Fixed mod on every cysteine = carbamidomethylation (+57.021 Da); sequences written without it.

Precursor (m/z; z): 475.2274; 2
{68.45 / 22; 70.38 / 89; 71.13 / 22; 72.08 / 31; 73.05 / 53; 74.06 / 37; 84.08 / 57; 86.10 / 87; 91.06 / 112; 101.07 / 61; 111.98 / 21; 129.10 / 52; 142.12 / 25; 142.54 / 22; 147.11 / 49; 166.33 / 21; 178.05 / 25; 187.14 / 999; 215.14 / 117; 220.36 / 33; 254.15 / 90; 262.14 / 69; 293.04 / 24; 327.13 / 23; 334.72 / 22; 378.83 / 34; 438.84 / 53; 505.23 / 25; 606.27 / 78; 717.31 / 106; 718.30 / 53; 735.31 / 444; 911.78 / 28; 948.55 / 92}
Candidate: TIETNEDK
Match probability: 99%
Matched intensity: 71% | Bonds covered: 5 of 7 | From protein: Beta-glucuronidase (SAMN05444388_11274, A0A1M5TX43) | Position in protein: 302-309 | Protein's organism: Flavobacterium johnsoniae | Residues the ladder does not order: T1-I2, N5-E6
Ions assigned:
187.14 → a2+
735.31 → y6+
215.14 → b2+
717.31 → y6-H2O+
86.10 → immonium L/I
606.27 → y5+
262.14 → y2+
84.08 → immonium K-NH3
718.30 → y6-NH3+
129.10 → y1-H2O+
147.11 → y1+
74.06 → a1+
505.23 → y4+

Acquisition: Taxon: Flavobacterium johnsoniae. The sample: strain: CJ1827 (streptomycin-resistant derivative of ATCC 17061); material: cell lysate; medium: Casitone Yeast Extract (CYE); extract: anti-GFP co-immunoprecipitation after DSSO cross-linking. The sample was digested using trypsin. Instrument | Q Exactive Plus. Note that fragments of known charge are reported as if singly charged.